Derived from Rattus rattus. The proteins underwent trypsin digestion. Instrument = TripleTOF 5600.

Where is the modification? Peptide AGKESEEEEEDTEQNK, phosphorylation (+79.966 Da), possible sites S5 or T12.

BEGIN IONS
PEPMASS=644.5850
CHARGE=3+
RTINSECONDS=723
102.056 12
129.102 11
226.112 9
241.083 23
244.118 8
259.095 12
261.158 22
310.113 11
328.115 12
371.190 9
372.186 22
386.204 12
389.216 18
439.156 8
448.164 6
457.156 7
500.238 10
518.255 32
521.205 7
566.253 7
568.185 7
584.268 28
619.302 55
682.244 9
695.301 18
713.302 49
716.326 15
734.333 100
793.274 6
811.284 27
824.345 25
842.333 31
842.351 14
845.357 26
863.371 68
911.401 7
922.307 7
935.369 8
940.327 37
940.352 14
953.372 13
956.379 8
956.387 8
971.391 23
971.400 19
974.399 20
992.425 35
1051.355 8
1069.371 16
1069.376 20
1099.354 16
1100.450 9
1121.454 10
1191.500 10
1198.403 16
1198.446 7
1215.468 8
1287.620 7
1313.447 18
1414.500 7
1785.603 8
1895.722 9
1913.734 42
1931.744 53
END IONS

Looking at y5 at 619.302, y6 at 734.333 and y7 at 863.371, the match is with S5, not with T12. Assigned site S5: AGKES(+79.97)EEEEEDTEQNK.

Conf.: secure
Fragment annotation:
| m/z | ion |
|---|---|
| 102.056 | imm E |
| 129.102 | y1-H2O |
| 261.158 | y2 |
| 372.186 | y3-NH3 |
| 386.204 | b4 |
| 389.216 | y3 |
| 500.238 | y4-H2O |
| 518.255 | y4 |
| 584.268 | b6-H3PO4 |
| 619.302 | y5 |
| 682.244 | b6 |
| 713.302 | b7-H3PO4 |
| 716.326 | y6-H2O |
| 734.333 | y6 |
| 793.274 | b7-H2O |
| 811.284 | b7 |
| 842.351 | b8-H3PO4 |
| 845.357 | y7-H2O |
| 863.371 | y7 |
| 922.307 | b8-H2O |
| 940.327 | b8 |
| 971.391 | b9-H3PO4 |
| 974.399 | y8-H2O |
| 992.425 | y8 |
| 1051.355 | b9-H2O |
| 1069.371 | b9 |
| 1100.450 | b10-H3PO4 |
| 1121.454 | y9 |
| 1198.403 | b10 |
| 1215.468 | b11-H3PO4 |
| 1313.447 | b11 |
| 1414.500 | b12 |
| 1785.603 | b15 |
| 1931.744 | p |